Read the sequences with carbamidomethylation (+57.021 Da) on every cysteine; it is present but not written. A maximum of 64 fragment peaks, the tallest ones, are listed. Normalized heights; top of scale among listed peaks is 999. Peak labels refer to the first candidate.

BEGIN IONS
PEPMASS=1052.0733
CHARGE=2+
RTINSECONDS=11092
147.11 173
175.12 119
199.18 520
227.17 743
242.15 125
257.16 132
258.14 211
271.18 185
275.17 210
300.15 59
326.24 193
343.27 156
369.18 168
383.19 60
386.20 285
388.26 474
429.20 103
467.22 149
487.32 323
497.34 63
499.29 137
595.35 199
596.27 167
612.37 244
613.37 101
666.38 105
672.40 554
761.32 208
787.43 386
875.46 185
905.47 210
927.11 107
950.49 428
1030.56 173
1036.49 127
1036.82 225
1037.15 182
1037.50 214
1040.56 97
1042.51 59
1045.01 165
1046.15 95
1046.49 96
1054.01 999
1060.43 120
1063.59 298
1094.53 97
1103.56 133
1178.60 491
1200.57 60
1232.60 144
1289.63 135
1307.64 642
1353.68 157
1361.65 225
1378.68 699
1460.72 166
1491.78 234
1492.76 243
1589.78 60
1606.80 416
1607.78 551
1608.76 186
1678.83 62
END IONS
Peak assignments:
147.11,y1 +K
275.17,y2 +Q
388.26,y3 +L
487.32,y4 +V
672.40,y6 +GQ
787.43,y7 +D
950.49,y8 +Y
1178.60,y10 +DL
1307.64,y11 +E
1378.68,y12 +A
1491.78,y13 +L
1606.80,y14 +D
227.17,b2 +II
326.24,b3 +V
497.34,b4 +K(+43.01)
612.37,b5 +D
1040.56,b9
257.16,y2-H2O
258.14,y2-NH3
1289.63,y11-H2O
1361.65,y12-NH3
1589.78,y14-NH3
595.35,b5-NH3
199.18,a2
242.15,internal LQ
271.18,internal VK(+43.01)
300.15,internal DLA
386.20,internal VK(+43.01)D
429.20,internal DLAE
499.29,internal IVK(+43.01)D
Best match: IIVK(+43.01)DLAEDLYDGQVLQK
Reliability: 0.99
Formula: C94H155N23O31 | Theoretical neutral mass: 2102.1259 Da | Error: +2.9 ppm | Source protein: Alpha-parvin (PARVA, Q9NVD7) | Residues: 114-131 | Taxon: Homo sapiens | Measured neutral mass: 2102.132 Da | Stretches of unproven order: G13-Q14

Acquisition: organism=Homo sapiens. Sample conditions: strain: LoVo. Protease for the digest: trypsin. Fragmented by HCD.